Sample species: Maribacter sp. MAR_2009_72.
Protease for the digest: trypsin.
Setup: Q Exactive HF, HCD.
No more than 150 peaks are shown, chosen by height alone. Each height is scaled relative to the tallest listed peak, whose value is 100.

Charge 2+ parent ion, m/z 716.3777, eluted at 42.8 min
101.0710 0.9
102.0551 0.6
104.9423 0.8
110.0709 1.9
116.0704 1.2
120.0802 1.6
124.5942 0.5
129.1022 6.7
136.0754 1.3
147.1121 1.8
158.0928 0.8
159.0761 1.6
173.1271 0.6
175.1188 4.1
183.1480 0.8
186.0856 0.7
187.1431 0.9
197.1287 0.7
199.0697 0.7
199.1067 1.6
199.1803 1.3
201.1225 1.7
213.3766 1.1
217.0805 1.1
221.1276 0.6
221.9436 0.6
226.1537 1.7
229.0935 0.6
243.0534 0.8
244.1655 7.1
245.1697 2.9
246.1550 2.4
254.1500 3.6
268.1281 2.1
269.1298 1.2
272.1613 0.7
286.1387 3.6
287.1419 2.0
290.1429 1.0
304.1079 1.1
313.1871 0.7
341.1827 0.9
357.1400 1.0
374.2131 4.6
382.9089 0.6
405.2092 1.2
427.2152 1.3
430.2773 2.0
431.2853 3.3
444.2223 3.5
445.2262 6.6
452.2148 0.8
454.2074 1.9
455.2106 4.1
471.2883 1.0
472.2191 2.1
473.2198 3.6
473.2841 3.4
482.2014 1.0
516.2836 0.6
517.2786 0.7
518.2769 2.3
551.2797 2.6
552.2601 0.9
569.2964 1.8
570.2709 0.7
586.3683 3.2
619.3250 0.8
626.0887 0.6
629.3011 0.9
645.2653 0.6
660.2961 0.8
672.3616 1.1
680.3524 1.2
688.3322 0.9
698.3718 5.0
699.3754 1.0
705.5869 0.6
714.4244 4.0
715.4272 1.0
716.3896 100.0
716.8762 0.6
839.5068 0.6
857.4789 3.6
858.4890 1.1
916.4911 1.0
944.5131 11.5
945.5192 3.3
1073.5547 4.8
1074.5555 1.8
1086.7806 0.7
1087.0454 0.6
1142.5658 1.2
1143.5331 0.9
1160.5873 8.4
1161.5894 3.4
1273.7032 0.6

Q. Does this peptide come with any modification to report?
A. Yep: methylation on E7.

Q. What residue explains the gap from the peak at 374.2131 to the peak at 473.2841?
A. Gap 99.0710: valine (V), residue mass 99.0684.

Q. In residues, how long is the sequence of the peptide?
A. The peptide has 13 residues.

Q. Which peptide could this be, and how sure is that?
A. GTISESE[Methyl]QLVQAR, probability 90%

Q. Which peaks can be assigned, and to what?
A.
* 944.5131 = y8
* 1160.5873 = y10
* 244.1655 = a3
* 1073.5547 = y9
* 374.2131 = y3
* 175.1188 = y1
* 714.4244 = y6
* 254.1500 = b3-H2O
* 857.4789 = y7
* 473.2841 = y4
* 1161.5894 = y10 13C
* 945.5192 = y8 13C
* 586.3683 = y5
* 245.1697 = a3 13C
* 246.1550 = y2
* 1074.5555 = y9 13C
* 159.0761 = b2
* 1142.5658 = y10-H2O
* 858.4890 = y7 13C
* 715.4272 = y6 13C
* 341.1827 = b4-H2O
* 101.0710 = Imm-Q
* 158.0928 = y1-NH3
* 272.1613 = b3
* 102.0551 = Imm-E

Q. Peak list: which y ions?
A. y1, y2, y3, y4, y5, y6, y7, y8, y9 and y10.

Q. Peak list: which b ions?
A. b2 and b3.